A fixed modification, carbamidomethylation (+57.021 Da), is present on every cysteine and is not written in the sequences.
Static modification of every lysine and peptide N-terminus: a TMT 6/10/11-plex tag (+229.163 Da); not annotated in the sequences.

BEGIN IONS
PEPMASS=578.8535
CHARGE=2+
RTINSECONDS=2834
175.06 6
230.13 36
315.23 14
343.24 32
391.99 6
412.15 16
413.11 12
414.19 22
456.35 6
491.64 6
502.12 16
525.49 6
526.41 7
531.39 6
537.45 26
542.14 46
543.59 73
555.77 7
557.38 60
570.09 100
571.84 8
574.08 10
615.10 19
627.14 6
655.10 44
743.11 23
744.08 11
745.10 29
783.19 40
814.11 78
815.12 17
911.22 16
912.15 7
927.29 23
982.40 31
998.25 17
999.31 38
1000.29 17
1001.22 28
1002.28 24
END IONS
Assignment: LAQIQQAR
P(correct): 99%
Mods: only the fixed ones
Formula: C47[13C]4H90N15[15N]O14
Precursor mass error: -0.2 ppm
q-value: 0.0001
Taxon: Mus musculus
Neutral mass: 1155.692 Da
Order taken from the database: none
Assignments: 570.09 [precursor-H2O 2+] | 814.11 [y7] | 542.14 [b3] | 655.10 [b4] | 783.19 [b5] | 343.24 [b1] | 982.40 [b7] | 743.11 [y6] | 414.19 [b2] | 615.10 [y5] | 815.12 [y7 isotope] | 911.22 [b6] | 502.12 [y4] | 315.23 [a1] | 744.08 [y6 isotope] | 912.15 [b6 isotope] | 175.06 [y1] | 627.14 [a4]

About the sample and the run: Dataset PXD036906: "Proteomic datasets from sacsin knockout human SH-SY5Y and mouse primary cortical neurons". Sample species: Mus musculus. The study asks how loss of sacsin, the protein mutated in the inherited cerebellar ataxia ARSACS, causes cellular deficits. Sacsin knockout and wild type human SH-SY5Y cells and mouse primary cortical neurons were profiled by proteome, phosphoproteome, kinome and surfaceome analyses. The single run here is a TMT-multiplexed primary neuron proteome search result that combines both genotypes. Protease: trypsin. Spectra were acquired by CID fragmentation. Fragments were measured at unit resolution, so match them within 0.5 m/z.